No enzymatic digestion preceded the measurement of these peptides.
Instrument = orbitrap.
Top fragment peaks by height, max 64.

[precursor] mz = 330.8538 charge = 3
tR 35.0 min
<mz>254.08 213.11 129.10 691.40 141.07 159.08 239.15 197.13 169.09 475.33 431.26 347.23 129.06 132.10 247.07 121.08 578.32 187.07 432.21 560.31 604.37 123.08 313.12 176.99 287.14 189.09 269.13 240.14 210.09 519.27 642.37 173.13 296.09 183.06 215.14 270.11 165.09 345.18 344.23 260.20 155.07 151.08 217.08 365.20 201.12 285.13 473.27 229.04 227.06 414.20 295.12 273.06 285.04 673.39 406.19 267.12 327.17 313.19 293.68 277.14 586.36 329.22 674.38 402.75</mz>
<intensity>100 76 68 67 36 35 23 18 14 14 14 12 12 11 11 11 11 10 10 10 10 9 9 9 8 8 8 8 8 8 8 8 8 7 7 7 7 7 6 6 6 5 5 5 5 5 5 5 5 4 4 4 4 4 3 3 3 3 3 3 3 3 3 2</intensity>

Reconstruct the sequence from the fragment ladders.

Given a precursor m/z of 330.8538 and a charge of 3+, the neutral mass equals 989.540 Da.

The y series goes from the C-terminus, and its starting value is water plus a proton (19.018):
y1 132.10: +113.08 = L/I
y2 260.20: +128.10 = K
y3 347.23: +87.03 = S
y4 475.33: +128.10 = K
y5 604.37: +129.04 = E
y6 691.40: +87.03 = S
Remainder from the last y ion to MH+: 299.15 = a gap (could be L/I + W, in either order)

Combined: [299.15]SEKSKL. These steps give only the mass of each gap. Read L as L or I.

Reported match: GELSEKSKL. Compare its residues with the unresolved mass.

299.15 Da is GEL, whose residues add up to 299.148.
Whole peptide: calculated 989.539 Da, measured 989.540.

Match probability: 0.99
Fragment ions:
y1: 132.10
y2: 260.20
y3: 347.23
y4: 475.33
y5: 604.37
y6: 691.40
y7^2: 402.75
b2: 187.07
y3-H2O: 329.22
y5-H2O: 586.36
y5-H2O^2: 293.68
y6-H2O: 673.39
a2: 159.08
internal SEK-H2O: 327.17
internal KSK: 344.23
internal SEK: 345.18
internal SEKS: 432.21
internal EKSK: 473.27